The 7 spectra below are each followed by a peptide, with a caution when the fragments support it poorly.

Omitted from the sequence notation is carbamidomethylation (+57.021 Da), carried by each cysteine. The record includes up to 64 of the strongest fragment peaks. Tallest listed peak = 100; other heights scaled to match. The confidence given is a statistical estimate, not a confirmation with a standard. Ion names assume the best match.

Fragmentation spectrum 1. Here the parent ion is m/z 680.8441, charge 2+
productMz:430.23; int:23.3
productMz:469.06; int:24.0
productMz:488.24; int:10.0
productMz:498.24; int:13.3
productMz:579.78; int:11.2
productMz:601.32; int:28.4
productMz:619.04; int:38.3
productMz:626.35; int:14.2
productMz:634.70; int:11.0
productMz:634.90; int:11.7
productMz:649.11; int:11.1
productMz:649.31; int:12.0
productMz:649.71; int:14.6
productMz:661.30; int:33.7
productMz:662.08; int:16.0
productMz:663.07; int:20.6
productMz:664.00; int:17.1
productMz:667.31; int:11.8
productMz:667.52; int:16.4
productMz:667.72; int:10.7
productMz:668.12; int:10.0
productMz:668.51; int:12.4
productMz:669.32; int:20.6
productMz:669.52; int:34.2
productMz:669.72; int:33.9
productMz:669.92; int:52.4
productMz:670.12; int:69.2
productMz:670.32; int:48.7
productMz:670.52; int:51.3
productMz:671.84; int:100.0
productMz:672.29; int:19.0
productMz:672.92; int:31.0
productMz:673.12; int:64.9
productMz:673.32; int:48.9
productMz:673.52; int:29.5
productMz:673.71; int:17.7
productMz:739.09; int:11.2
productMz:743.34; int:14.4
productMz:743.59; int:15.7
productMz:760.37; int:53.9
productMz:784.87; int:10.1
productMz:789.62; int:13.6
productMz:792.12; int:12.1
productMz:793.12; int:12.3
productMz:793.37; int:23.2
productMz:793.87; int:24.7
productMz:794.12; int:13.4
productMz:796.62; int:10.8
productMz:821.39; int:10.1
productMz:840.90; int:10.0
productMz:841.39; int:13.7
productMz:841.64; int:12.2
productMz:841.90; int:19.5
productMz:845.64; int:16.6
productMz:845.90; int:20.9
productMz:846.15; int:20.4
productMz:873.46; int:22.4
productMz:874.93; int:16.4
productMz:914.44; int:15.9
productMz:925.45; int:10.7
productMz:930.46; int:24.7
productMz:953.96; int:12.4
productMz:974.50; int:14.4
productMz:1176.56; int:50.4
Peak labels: 671.84 is prec-H2O 2+; 760.37 is y6; 1176.56 is y10; 661.30 is y5; 601.32 is b6; 873.46 is y7; 974.50 is y8; 743.34 is y6-NH3; 498.24 is y4; 579.78 is y10-H2O 2+; 488.24 is b5
Leading candidate: IASDTIVYYGMK
Estimated confidence: 0.99
Formula: C62H97N13O19S
Theoretical neutral mass: 1359.6744 Da
Cleavages seen: 6 of 11
Protein: Lipid II isoglutaminyl synthase (glutamine-hydrolyzing) subunit MurT (murT, A0A0H3JUU7)

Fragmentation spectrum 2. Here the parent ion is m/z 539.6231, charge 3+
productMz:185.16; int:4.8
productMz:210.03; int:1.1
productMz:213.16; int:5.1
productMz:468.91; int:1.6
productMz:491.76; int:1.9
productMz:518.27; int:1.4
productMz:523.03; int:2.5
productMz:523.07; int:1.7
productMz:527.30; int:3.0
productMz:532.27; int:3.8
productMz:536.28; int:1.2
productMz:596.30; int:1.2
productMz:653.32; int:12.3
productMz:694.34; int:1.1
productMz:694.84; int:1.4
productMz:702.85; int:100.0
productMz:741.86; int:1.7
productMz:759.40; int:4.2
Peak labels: 702.85 is y11 2+; 653.32 is y10 2+; 213.16 is b2; 185.16 is a2; 759.40 is y12 2+; 532.27 is y8 2+; 491.76 is b8 2+; 468.91 is y11 3+; 694.84 is y11-NH3 2+ isotope; 518.27 is y4-H2O; 536.28 is y4; 596.30 is y9 2+; 694.34 is y11-NH3 2+
Leading candidate: VIVNQYHQVPTYR
Estimated confidence: 0.99
Formula: C74H113N21O20
Theoretical neutral mass: 1615.8471 Da
Cleavages seen: 7 of 12

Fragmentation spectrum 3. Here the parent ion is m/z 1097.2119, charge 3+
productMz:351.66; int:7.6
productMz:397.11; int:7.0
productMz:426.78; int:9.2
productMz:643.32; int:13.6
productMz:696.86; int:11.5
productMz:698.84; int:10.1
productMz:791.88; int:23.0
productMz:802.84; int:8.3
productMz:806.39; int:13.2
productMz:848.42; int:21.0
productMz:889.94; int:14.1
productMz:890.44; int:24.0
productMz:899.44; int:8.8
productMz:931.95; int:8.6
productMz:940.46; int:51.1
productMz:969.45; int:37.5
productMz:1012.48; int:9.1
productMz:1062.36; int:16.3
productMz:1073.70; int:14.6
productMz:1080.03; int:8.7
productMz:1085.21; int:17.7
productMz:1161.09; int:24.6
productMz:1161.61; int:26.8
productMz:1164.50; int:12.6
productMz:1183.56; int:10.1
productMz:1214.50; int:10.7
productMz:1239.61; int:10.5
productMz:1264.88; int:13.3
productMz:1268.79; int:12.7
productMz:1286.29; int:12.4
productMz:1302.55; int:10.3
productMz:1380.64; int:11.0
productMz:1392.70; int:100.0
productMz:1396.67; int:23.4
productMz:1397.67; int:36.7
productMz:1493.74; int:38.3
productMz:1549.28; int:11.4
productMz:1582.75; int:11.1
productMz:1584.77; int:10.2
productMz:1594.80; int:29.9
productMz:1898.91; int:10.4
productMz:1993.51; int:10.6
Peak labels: 1392.70 is y11; 940.46 is b8; 1493.74 is y12; 969.45 is y7; 1397.67 is b13 isotope; 1594.80 is y13; 1396.67 is b13; 643.32 is y5; 806.39 is y6; 696.86 is y11 2+; 1582.75 is b14; 1239.61 is y21 2+
Leading candidate: IIDELNNQQADAAWITTPLNVYYFTGYR
Estimated confidence: 0.90
Formula: C151H221N37O46
Theoretical neutral mass: 3288.6091 Da
Cleavages seen: 10 of 27
Protein: Uncharacterized peptidase SAV1708 (SAV1708, Q99TF5)

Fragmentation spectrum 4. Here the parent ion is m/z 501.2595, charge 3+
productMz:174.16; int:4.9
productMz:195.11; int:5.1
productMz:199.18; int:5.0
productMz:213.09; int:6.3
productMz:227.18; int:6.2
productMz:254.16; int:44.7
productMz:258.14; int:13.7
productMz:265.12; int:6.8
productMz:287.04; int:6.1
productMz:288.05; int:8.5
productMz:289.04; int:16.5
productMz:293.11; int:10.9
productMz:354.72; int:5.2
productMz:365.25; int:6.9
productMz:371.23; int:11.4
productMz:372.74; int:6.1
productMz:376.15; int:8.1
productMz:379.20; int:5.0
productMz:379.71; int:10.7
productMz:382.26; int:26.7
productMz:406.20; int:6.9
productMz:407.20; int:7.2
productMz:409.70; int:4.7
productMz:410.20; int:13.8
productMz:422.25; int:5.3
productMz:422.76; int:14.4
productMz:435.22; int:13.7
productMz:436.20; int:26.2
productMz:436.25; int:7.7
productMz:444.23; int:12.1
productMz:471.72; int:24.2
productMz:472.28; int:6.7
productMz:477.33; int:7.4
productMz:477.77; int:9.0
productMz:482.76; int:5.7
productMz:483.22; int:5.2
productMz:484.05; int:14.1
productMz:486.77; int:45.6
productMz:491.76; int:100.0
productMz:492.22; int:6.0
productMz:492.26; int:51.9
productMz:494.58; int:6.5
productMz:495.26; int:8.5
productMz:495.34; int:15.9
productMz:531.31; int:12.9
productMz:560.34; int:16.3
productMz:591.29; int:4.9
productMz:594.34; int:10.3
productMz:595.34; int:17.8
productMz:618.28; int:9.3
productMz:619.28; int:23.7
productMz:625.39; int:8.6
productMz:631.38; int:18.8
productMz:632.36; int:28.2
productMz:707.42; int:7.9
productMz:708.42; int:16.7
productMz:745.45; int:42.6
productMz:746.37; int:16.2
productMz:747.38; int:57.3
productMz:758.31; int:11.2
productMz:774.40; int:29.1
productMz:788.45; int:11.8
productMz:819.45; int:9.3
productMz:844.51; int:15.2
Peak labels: 436.20 is b8 2+; 471.72 is b9 2+; 631.38 is y6; 560.34 is y5; 758.31 is b7; 495.26 is prec-H2O 3+; 372.74 is y7 2+
Leading candidate: HVDAGYDIAIQTAK
Estimated confidence: 0.60
Not ruled out: anything else (prob. 0.40)

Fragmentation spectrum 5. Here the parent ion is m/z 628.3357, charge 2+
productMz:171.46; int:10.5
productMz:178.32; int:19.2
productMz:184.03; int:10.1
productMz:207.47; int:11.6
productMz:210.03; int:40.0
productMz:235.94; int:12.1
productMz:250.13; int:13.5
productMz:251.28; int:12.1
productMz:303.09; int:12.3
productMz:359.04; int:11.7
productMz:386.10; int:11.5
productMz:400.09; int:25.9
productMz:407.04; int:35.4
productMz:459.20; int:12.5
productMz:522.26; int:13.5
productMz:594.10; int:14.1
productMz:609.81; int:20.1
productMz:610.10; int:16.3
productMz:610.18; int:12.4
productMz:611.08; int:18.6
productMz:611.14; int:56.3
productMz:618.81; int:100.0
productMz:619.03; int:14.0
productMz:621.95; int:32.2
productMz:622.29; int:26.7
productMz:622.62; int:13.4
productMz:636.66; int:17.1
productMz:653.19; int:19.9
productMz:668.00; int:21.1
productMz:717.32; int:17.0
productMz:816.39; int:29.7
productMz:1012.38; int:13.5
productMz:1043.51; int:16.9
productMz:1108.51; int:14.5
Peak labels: 816.39 is y7; 717.32 is y6; 1043.51 is y9; 522.26 is y9 2+
Leading candidate: VLNIVNSDPER
Estimated confidence: 0.90
Formula: C53H90N16O19
Theoretical neutral mass: 1254.6568 Da
Cleavages seen: 3 of 10

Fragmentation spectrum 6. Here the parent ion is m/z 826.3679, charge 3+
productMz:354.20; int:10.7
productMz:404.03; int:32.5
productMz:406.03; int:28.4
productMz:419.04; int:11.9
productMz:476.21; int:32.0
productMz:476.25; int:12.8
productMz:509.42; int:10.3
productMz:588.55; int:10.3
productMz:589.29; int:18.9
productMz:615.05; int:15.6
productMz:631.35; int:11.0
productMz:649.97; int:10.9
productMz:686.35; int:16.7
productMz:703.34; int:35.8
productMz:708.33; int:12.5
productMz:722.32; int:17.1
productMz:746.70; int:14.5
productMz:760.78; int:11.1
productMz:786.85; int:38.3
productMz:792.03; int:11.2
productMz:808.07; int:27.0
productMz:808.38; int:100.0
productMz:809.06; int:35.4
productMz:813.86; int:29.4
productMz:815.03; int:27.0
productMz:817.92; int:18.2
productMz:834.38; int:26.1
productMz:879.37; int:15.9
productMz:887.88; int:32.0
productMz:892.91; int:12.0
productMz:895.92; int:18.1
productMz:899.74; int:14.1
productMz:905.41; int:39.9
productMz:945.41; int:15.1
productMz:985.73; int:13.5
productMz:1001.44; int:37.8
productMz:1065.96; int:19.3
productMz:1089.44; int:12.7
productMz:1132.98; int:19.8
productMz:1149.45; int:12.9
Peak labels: 905.41 is y8; 786.85 is b13 2+; 1001.44 is b17 2+; 703.34 is y6; 887.88 is b15 2+; 476.21 is y4; 813.86 is b14-NH3 2+; 834.38 is y7; 1132.98 is y19 2+; 1065.96 is b18 2+; 589.29 is y5; 722.32 is b12 2+; 879.37 is b15-NH3 2+
Leading candidate: IVEIYHQEDDNSEAMNLEDGR
Estimated confidence: 0.60
Not ruled out: IVEIYHQEDDNSEAMNIEDGR (prob. 0.30)
Leucine and isoleucine cannot be told apart here.

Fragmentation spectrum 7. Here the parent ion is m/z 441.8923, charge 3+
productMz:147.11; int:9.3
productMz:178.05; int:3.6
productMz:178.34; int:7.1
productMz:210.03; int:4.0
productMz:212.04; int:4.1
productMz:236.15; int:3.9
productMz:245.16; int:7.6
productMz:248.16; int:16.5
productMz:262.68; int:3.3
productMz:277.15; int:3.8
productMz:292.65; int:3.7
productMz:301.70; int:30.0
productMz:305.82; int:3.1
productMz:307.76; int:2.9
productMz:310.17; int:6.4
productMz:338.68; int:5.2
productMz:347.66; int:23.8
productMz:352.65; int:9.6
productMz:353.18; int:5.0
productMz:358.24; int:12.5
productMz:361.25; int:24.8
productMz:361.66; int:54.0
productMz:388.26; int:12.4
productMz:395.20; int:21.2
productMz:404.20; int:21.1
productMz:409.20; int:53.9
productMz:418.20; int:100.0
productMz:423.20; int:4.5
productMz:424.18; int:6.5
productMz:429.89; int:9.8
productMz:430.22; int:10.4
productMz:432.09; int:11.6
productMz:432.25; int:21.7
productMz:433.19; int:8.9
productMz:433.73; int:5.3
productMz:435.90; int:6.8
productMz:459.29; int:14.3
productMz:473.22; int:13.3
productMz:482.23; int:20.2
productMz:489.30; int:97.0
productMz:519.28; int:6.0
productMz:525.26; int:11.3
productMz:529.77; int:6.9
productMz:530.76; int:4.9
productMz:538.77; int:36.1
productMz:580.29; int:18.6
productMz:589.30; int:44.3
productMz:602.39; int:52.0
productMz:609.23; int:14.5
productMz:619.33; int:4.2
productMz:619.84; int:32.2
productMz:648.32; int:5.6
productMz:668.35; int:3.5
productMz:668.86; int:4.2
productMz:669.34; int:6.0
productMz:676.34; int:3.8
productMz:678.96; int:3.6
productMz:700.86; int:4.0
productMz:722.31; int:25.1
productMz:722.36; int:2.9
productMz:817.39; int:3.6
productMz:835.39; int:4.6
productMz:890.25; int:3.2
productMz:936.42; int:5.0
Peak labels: 459.29 is y4; 388.26 is y3; 147.11 is y1; 310.17 is y5 2+; 519.28 is b4; 648.32 is b5; 338.68 is y6 2+; 936.42 is b8; 619.33 is y5; 277.15 is b2; 676.34 is y6
Leading candidate: LYIEEGCAIQK
Estimated confidence: 0.90
Formula: C58H94N14O19S
Theoretical neutral mass: 1322.6540 Da
Cleavages seen: 7 of 10
Protein: Succinate--CoA ligase [ADP-forming] subunit beta (sucC, P66871)

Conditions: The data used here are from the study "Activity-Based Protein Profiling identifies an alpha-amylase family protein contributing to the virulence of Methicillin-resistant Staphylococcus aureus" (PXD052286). The analysed material came from Staphylococcus aureus. Conditions of this sample: strain: USA300 JE2; material: cells; medium: tryptic soy agar with 100 mM MgCl2; time: 24 h growth; extract: streptavidin enrichment of probe-labelled proteins. Protease used: trypsin. MS2 spectra: CID, acquired on LTQ Orbitrap.